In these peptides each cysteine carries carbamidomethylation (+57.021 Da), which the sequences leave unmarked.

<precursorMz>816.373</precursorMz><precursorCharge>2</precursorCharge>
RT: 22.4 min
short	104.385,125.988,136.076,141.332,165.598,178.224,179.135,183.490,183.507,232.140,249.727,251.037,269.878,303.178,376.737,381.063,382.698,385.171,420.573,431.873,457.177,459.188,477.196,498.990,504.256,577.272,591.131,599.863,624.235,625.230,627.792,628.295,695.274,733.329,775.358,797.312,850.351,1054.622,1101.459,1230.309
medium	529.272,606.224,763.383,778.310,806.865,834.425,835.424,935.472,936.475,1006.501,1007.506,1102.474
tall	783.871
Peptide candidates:
#1 ETYTMATAPHPEAGR [fairly confident]
Modified residues: none | Cleavages seen: 7 of 14 | Measured neutral mass: 1630.731 Da | Order not shown by the fragments: E1-M5, P9-H10, P11-E12, G14-R15
Assignments:
- 232.140: y2 +GR
- 303.178: y3 +A
- 529.272: y5 +PE
- 763.383: y7 +PH
- 834.425: y8 +A
- 935.472: y9 +T
- 1006.501: y10 +A
- 477.196: b4-H2O
- 136.076: Y immonium
- 1007.506: y10 isotope

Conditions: Conditions of this sample: run type: standard. Fragmentation: HCD. Origin: chemical peptide synthesis.